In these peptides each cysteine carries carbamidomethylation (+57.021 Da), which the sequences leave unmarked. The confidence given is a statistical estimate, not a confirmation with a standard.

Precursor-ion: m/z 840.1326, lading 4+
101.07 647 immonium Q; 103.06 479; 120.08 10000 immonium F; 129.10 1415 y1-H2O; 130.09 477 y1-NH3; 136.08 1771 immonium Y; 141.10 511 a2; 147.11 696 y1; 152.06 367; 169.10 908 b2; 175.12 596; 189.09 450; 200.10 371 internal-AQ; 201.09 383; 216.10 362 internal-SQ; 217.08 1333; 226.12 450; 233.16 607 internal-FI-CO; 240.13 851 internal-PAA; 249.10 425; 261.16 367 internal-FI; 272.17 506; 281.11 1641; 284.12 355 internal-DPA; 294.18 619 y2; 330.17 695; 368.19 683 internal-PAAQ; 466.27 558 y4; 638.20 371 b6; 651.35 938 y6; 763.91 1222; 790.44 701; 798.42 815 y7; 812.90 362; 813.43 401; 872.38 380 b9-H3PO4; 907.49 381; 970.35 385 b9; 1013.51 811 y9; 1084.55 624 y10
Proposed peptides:
1) APS[Phospho]GNMFGQYGNFINDPAAQLASQFGQTAFK - 90%
Modifications: phosphorylation on S3
Theoretical neutral mass: 3356.4962 Da
Backbone bonds with an ion: 10 of 30
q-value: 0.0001

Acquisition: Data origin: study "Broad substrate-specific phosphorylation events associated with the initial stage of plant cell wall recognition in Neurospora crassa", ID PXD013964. The material is from Neurospora crassa. Experimental condition: strain: FGSC 2489; genotype: wild type; medium: Vogel's salts, pre-grown on 2% sucrose; treatment: glucomannodextrins; dose: 2 mM; time: 2 minute; extract: IMAC phosphopeptide enrichment. Cleaved with trypsin. Spectra were acquired on Q Exactive.